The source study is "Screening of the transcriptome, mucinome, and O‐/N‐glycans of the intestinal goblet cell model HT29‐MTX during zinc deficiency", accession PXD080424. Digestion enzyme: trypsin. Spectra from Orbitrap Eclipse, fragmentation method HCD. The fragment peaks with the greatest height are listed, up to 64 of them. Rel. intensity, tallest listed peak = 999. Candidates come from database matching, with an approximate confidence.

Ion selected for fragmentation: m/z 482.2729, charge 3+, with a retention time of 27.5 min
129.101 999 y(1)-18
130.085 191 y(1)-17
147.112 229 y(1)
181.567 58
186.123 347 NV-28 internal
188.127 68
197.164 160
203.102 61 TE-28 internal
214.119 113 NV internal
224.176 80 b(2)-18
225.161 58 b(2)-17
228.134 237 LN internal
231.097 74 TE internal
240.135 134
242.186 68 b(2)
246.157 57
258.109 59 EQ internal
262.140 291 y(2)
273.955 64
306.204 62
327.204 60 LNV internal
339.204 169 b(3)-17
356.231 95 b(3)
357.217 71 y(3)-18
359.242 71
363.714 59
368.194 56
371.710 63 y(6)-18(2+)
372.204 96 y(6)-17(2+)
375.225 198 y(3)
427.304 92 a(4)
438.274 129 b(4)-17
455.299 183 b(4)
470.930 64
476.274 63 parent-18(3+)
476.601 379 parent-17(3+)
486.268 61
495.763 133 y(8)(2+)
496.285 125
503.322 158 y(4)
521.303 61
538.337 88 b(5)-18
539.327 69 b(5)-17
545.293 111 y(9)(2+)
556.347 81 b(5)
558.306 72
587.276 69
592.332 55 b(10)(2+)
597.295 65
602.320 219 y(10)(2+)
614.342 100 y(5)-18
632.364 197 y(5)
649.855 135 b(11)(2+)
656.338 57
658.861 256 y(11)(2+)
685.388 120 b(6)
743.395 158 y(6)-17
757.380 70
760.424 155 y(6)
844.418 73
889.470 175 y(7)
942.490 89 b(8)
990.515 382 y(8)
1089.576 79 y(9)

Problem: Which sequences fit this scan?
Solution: KLNVTEQEKIDK
Conf.: firm, 99%

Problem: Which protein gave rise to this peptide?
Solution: Alpha-enolase (ENO1, P06733), residues 81 to 92.

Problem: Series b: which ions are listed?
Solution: b2, b3, b4, b5, b6, b8, b10 and b11.